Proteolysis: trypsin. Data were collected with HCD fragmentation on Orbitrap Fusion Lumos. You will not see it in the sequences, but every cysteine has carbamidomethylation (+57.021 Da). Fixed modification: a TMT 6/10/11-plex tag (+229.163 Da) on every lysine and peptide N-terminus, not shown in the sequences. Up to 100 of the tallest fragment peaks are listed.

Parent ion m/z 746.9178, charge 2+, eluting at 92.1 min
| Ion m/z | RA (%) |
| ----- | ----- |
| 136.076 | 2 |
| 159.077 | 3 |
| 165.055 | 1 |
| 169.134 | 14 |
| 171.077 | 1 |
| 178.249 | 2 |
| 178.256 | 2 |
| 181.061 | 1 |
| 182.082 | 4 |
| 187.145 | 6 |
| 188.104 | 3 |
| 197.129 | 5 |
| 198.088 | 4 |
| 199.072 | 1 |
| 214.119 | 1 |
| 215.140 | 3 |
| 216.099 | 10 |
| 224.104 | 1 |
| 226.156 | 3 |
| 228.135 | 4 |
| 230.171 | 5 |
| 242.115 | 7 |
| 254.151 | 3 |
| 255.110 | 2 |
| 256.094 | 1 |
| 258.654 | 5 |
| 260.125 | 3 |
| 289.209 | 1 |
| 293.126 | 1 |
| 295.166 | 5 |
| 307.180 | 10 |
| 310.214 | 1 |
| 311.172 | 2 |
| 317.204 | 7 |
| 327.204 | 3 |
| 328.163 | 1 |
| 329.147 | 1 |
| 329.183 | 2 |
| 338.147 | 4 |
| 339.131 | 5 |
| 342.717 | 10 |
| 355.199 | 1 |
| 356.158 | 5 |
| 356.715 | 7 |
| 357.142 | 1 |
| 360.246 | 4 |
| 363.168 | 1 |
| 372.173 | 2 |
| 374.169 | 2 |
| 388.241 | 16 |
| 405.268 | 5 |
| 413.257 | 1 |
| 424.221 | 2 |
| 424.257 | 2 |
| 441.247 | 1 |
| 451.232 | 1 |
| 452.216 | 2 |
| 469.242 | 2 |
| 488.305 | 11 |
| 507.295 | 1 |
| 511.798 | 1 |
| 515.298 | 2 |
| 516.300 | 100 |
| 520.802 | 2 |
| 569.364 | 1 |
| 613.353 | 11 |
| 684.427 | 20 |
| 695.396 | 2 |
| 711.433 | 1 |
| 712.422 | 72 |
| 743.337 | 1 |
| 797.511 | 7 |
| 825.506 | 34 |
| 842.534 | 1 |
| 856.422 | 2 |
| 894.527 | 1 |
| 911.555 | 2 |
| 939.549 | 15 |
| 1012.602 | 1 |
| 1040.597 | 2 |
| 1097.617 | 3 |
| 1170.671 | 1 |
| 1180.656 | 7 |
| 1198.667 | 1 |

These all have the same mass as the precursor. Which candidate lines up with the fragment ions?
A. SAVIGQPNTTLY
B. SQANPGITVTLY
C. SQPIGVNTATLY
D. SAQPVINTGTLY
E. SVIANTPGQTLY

D, SAQPVINTGTLY. Matches (b and y ions) = 6 for A, 6 for B, 6 for C, 12 for D and 5 for E.

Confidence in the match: confident
Ions assigned: 516.300 is b3, 712.422 is b5, 825.506 is b6, 684.427 is a5, 388.241 is b2, 939.549 is b7, 169.134 is int PV-CO, 613.353 is b4, 488.305 is a3, 216.099 is int NT, 1180.656 is b10-H2O, 797.511 is a6, 242.115 is int TGT-H2O, 317.204 is b1, 187.145 is int TL-CO, 197.129 is int PV, 230.171 is whole tag, 295.166 is y2, 182.082 is y1, 198.088 is int NT-H2O, 360.246 is a2, 228.135 is int IN, 260.125 is int TGT, 188.104 is int NT-CO, 159.077 is int TG, 215.140 is int TL, 327.204 is int VIN, 1097.617 is b9, 136.076 is Y immonium, 695.396 is b5-NH3, 424.257 is int PVIN, 1040.597 is b8, 911.555 is a7, 374.169 is int NTGT, 311.172 is int INT-H2O, 329.183 is int INT, 310.214 is int PVI, 1170.671 is a10, 289.209 is a1, 1012.602 is a8, 1198.667 is b10